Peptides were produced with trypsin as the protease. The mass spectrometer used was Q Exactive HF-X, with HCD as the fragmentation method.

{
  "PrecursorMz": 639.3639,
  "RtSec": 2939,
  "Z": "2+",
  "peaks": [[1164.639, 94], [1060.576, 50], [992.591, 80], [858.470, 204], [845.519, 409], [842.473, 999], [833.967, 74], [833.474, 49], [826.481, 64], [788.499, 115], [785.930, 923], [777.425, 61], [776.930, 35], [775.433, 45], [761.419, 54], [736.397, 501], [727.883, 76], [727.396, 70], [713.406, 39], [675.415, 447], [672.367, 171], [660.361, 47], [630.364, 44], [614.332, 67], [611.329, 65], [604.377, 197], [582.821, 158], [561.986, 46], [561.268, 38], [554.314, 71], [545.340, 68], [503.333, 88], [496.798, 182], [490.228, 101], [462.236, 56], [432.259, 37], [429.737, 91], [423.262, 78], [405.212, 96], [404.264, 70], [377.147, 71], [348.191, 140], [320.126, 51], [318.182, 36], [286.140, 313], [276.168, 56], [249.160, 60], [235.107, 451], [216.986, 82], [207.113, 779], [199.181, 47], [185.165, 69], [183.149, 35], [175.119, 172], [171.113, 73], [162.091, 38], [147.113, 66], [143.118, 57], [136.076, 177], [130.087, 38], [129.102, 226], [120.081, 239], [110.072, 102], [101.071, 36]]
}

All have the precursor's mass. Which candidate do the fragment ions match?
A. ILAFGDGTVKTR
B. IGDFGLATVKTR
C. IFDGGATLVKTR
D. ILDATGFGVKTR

Candidate B: IGDFGLATVKTR. Matched fragment ions of the b and y series: 7 for A, 17 for B, 11 for C and 6 for D.

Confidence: 99%
Fragment ions: 675.42 y6 | 845.52 y8 | 286.14 b3 | 120.08 imm F | 604.38 y5 | 496.80 y9^2 | 175.12 y1 | 582.82 y11^2 | 788.50 y7 | 490.23 b5 | 1164.64 y11 | 503.33 y4 | 992.59 y9 | 423.26 y8^2 | 171.11 b2 | 554.31 y10^2 | 377.15 int GDFG | 404.26 y3 | 143.12 a2 | 276.17 y2 | 462.24 a5 | 320.13 int GDF | 630.36 precursor-18^2 | 318.18 int FGL
Another precursor seems to contribute: SFLVQSRLEPSELKER, charge 3, m/z 640.02; its peaks: 235.11 b2 | 348.19 b3 | 432.26 y3 | 545.34 y4 | 761.42 y6 | 858.47 y7 | 1060.58 b9